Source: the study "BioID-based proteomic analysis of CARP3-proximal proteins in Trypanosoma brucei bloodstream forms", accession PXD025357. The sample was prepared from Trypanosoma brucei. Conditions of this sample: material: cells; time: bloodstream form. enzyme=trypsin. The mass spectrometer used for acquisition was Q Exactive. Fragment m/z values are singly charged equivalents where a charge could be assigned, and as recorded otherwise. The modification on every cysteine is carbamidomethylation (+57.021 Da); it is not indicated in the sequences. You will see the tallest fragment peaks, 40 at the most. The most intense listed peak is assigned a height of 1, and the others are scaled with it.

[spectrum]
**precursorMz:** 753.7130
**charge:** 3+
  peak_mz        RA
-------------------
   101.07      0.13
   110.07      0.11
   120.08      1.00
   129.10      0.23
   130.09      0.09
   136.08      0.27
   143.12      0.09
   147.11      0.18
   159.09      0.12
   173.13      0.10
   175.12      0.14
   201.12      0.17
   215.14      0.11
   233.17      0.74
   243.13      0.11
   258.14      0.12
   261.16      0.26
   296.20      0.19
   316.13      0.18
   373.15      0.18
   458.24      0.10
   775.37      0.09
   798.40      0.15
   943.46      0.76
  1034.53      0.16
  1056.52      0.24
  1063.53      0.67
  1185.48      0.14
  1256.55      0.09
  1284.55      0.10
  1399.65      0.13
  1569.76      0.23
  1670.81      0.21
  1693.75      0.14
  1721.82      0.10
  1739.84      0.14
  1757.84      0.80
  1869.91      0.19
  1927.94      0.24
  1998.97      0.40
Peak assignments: 101.07 imm(Q), 110.07 imm(H), 120.08 imm(F), 129.10 y1-H2O, 130.09 y1-NH3, 136.08 imm(Y), 147.11 y1, 159.09 imm(W), 173.13 int(LS-CO), 201.12 int(LS), 233.17 a2, 258.14 y2-NH3, 261.16 b2, 943.46 y7, 1056.52 y18++, 1670.81 b15, 1739.84 y14-H2O, 1757.84 y14, 1927.94 y16, 1998.97 y17
Assignment: FIAGLSQGYEHIPQEQWQK (prob. 0.90)
Modifications: none
Molecular formula: C104H151N27O30
Theoretical neutral mass: 2258.1120 Da
Matched intensity: 66%
Backbone bonds with an ion: 7 of 18
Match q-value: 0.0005
Source protein: TOG domain-containing protein (Tb10.389.0150, Q388R9)
Position in protein: 2144-2162
Precursor neutral mass: 2258.117 Da
Stretches of unproven order: G4-L5, S6-I12, P13-E15, Q16-Q18